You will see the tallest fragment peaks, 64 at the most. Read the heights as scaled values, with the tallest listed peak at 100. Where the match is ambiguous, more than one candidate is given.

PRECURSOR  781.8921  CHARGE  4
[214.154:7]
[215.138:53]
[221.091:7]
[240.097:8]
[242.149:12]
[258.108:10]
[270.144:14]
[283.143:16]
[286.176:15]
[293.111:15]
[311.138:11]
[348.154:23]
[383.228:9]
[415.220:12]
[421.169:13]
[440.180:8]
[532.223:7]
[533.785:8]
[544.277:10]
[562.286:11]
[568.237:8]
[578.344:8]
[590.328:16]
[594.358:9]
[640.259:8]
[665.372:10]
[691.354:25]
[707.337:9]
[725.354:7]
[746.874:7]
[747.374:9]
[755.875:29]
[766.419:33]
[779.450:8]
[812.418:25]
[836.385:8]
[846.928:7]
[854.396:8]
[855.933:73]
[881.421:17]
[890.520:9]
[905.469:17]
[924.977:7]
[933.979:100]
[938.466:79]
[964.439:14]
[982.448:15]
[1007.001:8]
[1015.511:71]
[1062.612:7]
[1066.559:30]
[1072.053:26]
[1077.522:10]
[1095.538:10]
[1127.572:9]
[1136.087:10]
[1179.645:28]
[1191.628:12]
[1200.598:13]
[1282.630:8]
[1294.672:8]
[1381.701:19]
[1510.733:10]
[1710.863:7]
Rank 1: TIAEFYEQLYGVSLESDLKGDTSGAFKR
Probability: 0.99
Calculated monoisotopic mass: 3123.5401 Da
Explained intensity: 90%
Bonds covered: 21 of 27
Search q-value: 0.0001
Source protein: Annexin (AaeL_AAEL011302, A0A1S4FST7)
Organism: Aedes aegypti
Stretches of unproven order: T1-I2, G20-D21, G24-R28
Matched peaks:
y18(2+)	933.979
y9	938.466
y16(2+)	855.933
y19(2+)	1015.511
b2	215.138
y7	766.419
y10	1066.559
y14(2+)	755.875
y11	1179.645
y20(2+)	1072.053
y13(2+)	691.354
y15(2+)	812.418
int AEF	348.154
y13	1381.701
y17(2+)	905.469
int FY-CO	283.143
y11(2+)	590.328
int YE	293.111
b8	982.448
b3	286.176
b8-H2O	964.439
y22(2+)	1200.598
int YEQ	421.169
b4	415.220
int QL	242.149
int FY	311.138
b5	562.286
b5-H2O	544.277
int EQ	258.108
y21(2+)	1136.087
y14	1510.733
b9	1095.538
b9-H2O	1077.522
y6	665.372
y21-NH3(2+)	1127.572
b6-H2O	707.337
y14-H2O(2+)+i	747.374
int EQ-H2O	240.097
y12	1294.672
y5	578.344
b7-H2O	836.385
y19-NH3(2+)	1007.001
int EFY	440.180
b7	854.396
int FYEQ	568.237
y10(2+)	533.785
y16	1710.863
y14-H2O(2+)	746.874
y18-H2O(2+)	924.977
b6	725.354
int YG	221.091
y16-H2O(2+)	846.928
int QL-CO	214.154

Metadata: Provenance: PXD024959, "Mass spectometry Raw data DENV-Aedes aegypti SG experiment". Species in the dataset: Aedes aegypti and Dengue virus. Proteins were digested with trypsin.